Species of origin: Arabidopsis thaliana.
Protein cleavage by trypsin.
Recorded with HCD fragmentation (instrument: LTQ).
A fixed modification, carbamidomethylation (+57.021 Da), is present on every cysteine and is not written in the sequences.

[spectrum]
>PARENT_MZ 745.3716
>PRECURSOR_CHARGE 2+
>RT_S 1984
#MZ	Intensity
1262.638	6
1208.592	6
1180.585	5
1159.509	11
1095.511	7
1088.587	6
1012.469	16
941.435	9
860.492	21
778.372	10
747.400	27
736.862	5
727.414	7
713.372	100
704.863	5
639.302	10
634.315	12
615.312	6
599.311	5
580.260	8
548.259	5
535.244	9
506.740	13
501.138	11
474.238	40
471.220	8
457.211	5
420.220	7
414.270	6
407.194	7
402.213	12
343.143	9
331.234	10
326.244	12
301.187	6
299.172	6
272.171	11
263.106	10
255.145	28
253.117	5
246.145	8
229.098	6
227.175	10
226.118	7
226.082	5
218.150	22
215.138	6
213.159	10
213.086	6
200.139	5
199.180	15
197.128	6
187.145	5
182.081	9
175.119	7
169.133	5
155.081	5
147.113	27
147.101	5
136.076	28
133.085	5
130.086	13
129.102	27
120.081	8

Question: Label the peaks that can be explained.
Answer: precursor-CH4SO++ at 713.372 | immonium Y at 136.076 | y1 at 147.113 | y1-H2O at 129.102 | y2 at 218.150 | b8 at 1012.469 | b8++ at 506.740 | y1-NH3 at 130.086 | b9 at 1159.509 | b6 at 778.372 | y3 at 331.234 | b7 at 941.435 | b7++ at 471.220 | b9++ at 580.260 | b9-CH4SO at 1095.511 | y4-CH4SO at 414.270 | b5 at 615.312 | b10-CH4SO at 1208.592 | precursor-NH3++ at 736.862 | y2-H2O at 200.139

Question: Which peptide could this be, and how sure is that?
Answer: RSEIEYYAM[Oxidation]LAK
Probability: 99%
Also possible: -

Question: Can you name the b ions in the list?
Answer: b5, b6, b7, b8 and b9.

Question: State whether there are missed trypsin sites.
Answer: Count: 1. Location: after R1.

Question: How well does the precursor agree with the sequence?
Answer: The error is +0.3 ppm, given a calculated m/z of 745.3714.